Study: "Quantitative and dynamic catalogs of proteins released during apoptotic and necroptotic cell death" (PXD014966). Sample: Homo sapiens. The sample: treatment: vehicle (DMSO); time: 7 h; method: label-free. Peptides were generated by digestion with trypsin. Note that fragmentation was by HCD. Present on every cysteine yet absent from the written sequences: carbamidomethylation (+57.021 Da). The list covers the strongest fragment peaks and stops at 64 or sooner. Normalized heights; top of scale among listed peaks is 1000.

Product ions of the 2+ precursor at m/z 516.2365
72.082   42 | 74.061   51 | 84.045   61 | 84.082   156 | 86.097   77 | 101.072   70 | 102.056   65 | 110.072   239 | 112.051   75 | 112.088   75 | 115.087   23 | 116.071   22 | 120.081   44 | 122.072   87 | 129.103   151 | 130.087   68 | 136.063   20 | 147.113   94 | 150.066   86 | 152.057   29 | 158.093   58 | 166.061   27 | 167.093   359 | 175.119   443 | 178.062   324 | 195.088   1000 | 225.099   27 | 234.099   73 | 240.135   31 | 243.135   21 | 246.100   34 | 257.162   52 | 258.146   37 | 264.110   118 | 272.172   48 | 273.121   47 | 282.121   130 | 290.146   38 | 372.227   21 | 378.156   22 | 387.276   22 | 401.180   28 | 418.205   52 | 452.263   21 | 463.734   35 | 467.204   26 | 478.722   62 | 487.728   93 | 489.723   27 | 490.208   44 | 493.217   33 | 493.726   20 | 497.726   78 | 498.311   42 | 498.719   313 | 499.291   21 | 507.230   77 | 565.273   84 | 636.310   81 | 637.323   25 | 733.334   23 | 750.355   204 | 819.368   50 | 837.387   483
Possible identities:
1. GHSNAFQDR (prob. 0.99)
PTMs: none
Elemental formula: C42H62N16O15
Explained intensity: 62%
Cleavages seen: 8 of 8
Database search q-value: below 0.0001
Source protein: Elongin-A (ELOA, Q14241)
Neutral mass: 1030.458 Da
Labelled peaks:
72.082   42 ? | 74.061   51 ? | 84.045   61 imm. Q-17 | 84.082   156 ? | 86.097   77 ? | 101.072   70 imm. Q | 102.056   65 ? | 110.072   239 imm. H | 112.051   75 ? | 112.088   75 imm. R-17 | 115.087   23 ? | 116.071   22 ? | 120.081   44 imm. F | 122.072   87 ? | 129.103   151 ? | 130.087   68 ? | 136.063   20 ? | 147.113   94 ? | 150.066   86 ? | 152.057   29 ? | 158.093   58 y1-17 | 166.061   27 ? | 167.093   359 a2 | 175.119   443 y1 | 178.062   324 ? | 195.088   1000 b2 | 225.099   27 b5-18^2+ | 234.099   73 ? | 240.135   31 ? | 243.135   21 ? | 246.100   34 ? | 257.162   52 ? | 258.146   37 ? | 264.110   118 b3-18 | 272.172   48 ? | 273.121   47 y2-17 | 282.121   130 b3 | 290.146   38 y2 | 372.227   21 ? | 378.156   22 b4-18 | 387.276   22 ? | 401.180   28 y3-17 | 418.205   52 y3 | 452.263   21 ? | 463.734   35 ? | 467.204   26 b5 | 478.722   62 y8-18^2+ | 487.728   93 y8^2+ | 489.723   27 ? | 490.208   44 ? | 493.217   33 ? | 493.726   20 ? | 497.726   78 ? | 498.311   42 ? | 498.719   313 ? | 499.291   21 ? | 507.230   77 p-18^2+ | 565.273   84 y4 | 636.310   81 y5 | 637.323   25 ? | 733.334   23 y6-17 | 750.355   204 y6 | 819.368   50 ? | 837.387   483 y7